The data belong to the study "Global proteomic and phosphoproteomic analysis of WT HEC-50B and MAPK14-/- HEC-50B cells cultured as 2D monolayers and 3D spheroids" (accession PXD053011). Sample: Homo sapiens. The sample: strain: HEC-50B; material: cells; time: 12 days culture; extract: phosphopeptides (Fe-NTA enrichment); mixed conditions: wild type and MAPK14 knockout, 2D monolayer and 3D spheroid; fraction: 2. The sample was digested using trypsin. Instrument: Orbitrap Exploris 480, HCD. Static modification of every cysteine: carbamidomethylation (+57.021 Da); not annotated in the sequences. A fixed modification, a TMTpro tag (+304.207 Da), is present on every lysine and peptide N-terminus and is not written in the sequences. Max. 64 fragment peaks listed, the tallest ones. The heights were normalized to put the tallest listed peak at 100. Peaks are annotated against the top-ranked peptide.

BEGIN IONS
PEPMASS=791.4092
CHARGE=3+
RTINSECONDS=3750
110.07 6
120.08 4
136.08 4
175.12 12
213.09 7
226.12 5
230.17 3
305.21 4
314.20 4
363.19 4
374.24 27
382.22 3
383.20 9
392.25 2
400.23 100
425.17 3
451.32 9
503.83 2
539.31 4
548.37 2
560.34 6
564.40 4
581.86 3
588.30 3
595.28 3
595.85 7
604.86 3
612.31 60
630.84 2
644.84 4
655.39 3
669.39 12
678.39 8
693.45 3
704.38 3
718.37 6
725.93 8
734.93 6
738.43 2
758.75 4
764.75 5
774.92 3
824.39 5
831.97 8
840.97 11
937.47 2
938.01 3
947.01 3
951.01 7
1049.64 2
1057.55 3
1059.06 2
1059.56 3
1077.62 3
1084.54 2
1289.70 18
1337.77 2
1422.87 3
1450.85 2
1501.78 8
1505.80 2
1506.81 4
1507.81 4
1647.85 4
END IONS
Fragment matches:
175.12,y(1)
400.23,y(3)
612.31,y(5)
824.39,y(7)
937.47,y(8)
1084.54,y(9)
1647.85,y(15)
951.01,y(17) 2+
363.19,b(3) 2+
588.30,b(8) 2+
644.84,b(9) 2+
718.37,b(10) 2+
774.92,b(11) 2+
382.22,y(3)-H2O
383.20,y(3)-NH3
595.28,y(5)-NH3
314.20,b(3)-H3PO4 2+
1077.62,b(8)-H3PO4
539.31,b(8)-H3PO4 2+
595.85,b(9)-H3PO4 2+
1337.77,b(10)-H3PO4
669.39,b(10)-H3PO4 2+
1450.85,b(11)-H3PO4
725.93,b(11)-H3PO4 2+
831.97,b(13)-H3PO4 2+
938.01,b(15)-H3PO4 2+
758.75,precursor-H3PO4 3+
213.09,int. PD
226.12,int. PQ
425.17,int. PDPD
120.08,immonium F
305.21,intact tag
Possible identities:
1. S[+79.9663]PRPAGPQLFLPDPDPQR: high
Mods: phosphorylation on S1
Elemental formula: C97[13C]7H164N27[15N]2O32P
Monoisotopic mass: 2371.2010 Da
Error: +2.0 ppm
Explained intensity: 64%
Cleavages seen: 9 of 17
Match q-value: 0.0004
Neutral mass: 2371.206 Da
Order not shown by the fragments: P2-R3, P4-Q8, P12-D13, P14-D15, P16-Q17